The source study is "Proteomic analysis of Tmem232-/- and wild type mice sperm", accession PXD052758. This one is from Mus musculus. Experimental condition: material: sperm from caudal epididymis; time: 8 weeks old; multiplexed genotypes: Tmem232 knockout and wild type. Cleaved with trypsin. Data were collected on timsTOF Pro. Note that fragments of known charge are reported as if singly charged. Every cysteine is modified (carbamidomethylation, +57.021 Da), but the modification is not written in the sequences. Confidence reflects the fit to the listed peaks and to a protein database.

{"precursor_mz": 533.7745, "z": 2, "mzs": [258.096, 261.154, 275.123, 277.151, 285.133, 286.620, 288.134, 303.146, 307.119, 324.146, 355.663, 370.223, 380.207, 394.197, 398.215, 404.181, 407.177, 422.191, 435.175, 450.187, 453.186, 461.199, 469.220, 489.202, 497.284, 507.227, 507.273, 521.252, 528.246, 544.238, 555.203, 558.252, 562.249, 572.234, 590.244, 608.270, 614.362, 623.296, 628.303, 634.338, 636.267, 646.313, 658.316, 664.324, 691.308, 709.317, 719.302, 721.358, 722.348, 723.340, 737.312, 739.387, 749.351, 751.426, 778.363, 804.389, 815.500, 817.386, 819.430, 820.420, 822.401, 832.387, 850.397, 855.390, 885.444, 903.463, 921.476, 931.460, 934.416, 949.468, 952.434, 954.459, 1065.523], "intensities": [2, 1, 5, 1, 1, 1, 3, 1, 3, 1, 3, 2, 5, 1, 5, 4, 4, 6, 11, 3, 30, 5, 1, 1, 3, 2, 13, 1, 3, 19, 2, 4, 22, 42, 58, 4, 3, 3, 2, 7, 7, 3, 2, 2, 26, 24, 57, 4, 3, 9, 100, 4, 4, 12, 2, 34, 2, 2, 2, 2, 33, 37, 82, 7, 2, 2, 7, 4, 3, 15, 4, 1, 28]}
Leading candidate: EWHHFLVV
Chance of being right: 99%
Mods: none | Precursor mass error: -4.8 ppm | Bonds covered: 6 of 7 | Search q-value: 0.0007 | Order not fixed by the main ion series: E1-W2
Fragment matches: y5+ at 614.362, y6+ at 751.426, b3+ at 453.186, b4+ at 590.244, b5+ at 737.312, b6+ at 850.397, b7+ at 949.468, b3-H2O+ at 435.175, b4-H2O+ at 572.234, b4-H2O++ at 286.620, b5-H2O+ at 719.302, b6-H2O+ at 832.387, b7-H2O+ at 931.460, a2+ at 288.134, a4+ at 562.249, a5+ at 709.317, a6+ at 822.401, int(HH) at 275.123, int(HF) at 285.133, int(WH) at 324.146, int(HFL) at 398.215, int(HHF) at 422.191, int(WHH) at 461.199, int(HFLV) at 497.284, int(WHHF) at 608.270